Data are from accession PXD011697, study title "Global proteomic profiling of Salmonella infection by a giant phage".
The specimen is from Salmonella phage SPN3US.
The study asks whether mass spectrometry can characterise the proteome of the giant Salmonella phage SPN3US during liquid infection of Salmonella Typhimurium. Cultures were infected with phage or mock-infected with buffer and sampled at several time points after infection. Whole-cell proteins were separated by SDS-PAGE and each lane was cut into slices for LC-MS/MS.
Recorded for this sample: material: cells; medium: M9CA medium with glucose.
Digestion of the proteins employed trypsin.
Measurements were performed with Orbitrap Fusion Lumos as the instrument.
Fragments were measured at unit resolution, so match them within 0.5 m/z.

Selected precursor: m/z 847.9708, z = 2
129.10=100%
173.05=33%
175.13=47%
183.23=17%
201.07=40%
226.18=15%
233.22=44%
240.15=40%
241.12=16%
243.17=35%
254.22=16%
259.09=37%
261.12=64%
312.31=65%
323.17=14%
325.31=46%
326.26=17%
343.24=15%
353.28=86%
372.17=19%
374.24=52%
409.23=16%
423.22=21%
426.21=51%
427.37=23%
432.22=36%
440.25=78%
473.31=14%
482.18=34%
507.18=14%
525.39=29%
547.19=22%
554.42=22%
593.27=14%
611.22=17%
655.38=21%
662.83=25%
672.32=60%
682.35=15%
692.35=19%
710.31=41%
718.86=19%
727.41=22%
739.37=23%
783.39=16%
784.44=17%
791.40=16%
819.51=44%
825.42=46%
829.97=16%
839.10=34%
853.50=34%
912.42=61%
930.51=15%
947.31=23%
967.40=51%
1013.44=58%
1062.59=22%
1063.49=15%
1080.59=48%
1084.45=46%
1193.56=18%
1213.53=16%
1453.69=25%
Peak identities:
175.13	y1
343.24	y3
440.25	y4
554.42	y5
682.35	y6
739.37	y7
853.50	y8
967.40	y9
1080.59	y10
1193.56	y11
1453.69	y13
727.41	y13++
791.40	y14++
1013.44	b9
423.22	y4-NH3
839.10	prec-H2O++
Plausible peptides:
#1 IKPYLLNNGQNPPAR, 99%
Modified residues: none
Error: +0.4 ppm
Intensity explained: 25%
Stretches of unproven order: P3-Y4, P13-A14